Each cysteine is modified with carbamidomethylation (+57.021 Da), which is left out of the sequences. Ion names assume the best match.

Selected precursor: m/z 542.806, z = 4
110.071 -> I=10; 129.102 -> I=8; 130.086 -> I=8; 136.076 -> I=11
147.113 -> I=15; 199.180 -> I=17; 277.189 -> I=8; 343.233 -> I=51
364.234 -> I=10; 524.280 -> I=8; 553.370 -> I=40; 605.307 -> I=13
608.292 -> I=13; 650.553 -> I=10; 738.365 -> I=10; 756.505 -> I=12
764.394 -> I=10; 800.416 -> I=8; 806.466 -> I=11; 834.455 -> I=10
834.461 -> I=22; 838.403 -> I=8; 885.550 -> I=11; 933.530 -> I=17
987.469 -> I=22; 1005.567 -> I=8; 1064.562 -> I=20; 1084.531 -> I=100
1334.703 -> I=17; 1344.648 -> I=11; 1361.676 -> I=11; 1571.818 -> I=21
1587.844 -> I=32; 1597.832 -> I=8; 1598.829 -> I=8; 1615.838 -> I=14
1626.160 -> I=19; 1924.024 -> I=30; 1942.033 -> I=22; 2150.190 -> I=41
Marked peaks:
| m/z | ion |
|---|---|
| 147.113 | y1 |
| 343.233 | y3 |
| 553.370 | y5 |
| 277.189 | y5++ |
| 1005.567 | y10 |
| 1942.033 | y18 |
| 364.234 | b3 |
| 834.461 | b7 |
| 933.530 | b8 |
| 1064.562 | b9 |
| 1334.703 | b12 |
| 1615.838 | b15 |
| 129.102 | y1-H2O |
| 130.086 | y1-NH3 |
| 1924.024 | y18-H2O |
| 1597.832 | b15-H2O |
| 199.180 | a2 |
| 806.466 | a7 |
| 1587.844 | a15 |
| 110.071 | imm(H) |
| 136.076 | imm(Y) |
| 1598.829 | b15-H2O iso1 |
Best match: LLHYLGHVMVNGPTT[Dehydrated]PIPVK
Conf.: low
Could also be: LLHYLGHVMVNGPT[Dehydrated]TPIPVK (low)
Species: Homo sapiens; Observed mass: 2167.195 Da

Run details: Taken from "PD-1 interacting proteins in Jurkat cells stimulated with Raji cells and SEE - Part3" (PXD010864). The sample derives from Homo sapiens. The sample: strain: Jurkat T cells with Raji B cells; material: cell lysate; extract: Strep-Tactin affinity purification of PD-1 complexes. Enzyme: trypsin. Analysis was carried out on Orbitrap Fusion Lumos. The software merged each recognised isotope cluster into one peak at charge 1.